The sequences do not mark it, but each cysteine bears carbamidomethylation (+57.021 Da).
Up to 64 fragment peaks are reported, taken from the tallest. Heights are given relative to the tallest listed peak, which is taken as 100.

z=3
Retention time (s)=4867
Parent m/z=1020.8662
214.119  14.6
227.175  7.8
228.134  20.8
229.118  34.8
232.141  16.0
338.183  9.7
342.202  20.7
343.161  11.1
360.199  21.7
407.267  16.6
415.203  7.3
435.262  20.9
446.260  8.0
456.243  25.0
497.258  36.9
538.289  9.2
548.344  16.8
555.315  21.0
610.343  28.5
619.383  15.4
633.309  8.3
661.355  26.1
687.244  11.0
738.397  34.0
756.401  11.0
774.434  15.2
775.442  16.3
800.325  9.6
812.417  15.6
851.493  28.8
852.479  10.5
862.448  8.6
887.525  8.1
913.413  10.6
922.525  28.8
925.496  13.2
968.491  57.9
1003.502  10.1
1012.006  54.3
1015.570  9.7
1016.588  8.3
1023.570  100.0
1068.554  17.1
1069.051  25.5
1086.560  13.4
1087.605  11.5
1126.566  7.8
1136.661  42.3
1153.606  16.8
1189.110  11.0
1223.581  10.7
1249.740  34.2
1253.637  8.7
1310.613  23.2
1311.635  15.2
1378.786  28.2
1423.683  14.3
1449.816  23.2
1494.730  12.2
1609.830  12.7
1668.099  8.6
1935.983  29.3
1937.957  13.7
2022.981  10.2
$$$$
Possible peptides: {"DLINVEAGLLSPDNCAELITALQLHQGR": 0.99}
Molecular formula: C131H218N38O44S
Explained intensity: 71%
Bonds covered: 24 of 27
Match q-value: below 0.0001
Order not fixed by the main ion series: D1-L2, P12-D13, G27-R28
What each peak is:
internal NV 214.119
internal LI 227.175
internal IN 228.134
b2 229.118
y2 232.141
b3 342.202
internal NVE 343.161
y3 360.199
b4 456.243
y4 497.258
b5-17 538.289
b5 555.315
y5 610.343
internal PDNCAE 687.244
y6 738.397
b8 812.417
y7 851.493
y15^2+ 862.448
y8 922.525
b9 925.496
y17^2+ 968.491
y18-17^2+ 1003.502
y18^2+ 1012.006
y9 1023.570
y19^2+ 1068.554
y19^2+ iso1 1069.051
y10 1136.661
y21^2+ 1153.606
y22^2+ 1189.110
y11 1249.740
y23^2+ 1253.637
y12 1378.786
y13 1449.816
y14 1609.830
y17 1935.983
y18 2022.981

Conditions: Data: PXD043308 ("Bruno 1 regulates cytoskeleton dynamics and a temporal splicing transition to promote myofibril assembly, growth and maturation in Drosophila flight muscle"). This sample is of Drosophila melanogaster origin. Digested with trypsin. The mass spectrometer used was Q Exactive HF, with HCD as the fragmentation method.